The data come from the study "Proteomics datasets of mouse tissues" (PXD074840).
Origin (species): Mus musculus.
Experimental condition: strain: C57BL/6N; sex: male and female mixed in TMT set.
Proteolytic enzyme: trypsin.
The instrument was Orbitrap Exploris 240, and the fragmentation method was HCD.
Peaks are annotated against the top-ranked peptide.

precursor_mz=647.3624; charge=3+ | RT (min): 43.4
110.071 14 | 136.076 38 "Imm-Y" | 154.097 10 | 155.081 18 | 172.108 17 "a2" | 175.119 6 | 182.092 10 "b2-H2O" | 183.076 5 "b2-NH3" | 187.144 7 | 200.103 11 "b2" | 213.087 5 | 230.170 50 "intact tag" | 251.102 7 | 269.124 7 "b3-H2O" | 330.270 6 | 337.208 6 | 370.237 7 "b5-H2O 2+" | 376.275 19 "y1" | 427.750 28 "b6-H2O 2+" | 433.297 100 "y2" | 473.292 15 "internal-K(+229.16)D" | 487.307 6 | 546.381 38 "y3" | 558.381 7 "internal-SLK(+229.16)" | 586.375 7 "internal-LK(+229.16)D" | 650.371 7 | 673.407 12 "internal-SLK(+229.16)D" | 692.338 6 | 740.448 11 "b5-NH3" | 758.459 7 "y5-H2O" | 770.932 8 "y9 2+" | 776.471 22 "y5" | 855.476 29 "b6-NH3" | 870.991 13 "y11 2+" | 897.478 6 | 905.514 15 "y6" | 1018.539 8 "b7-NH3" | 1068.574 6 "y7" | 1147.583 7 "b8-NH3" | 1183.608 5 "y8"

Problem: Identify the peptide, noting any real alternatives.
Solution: QASLK(+229.16)DYEETIGK(+229.16), probability 99%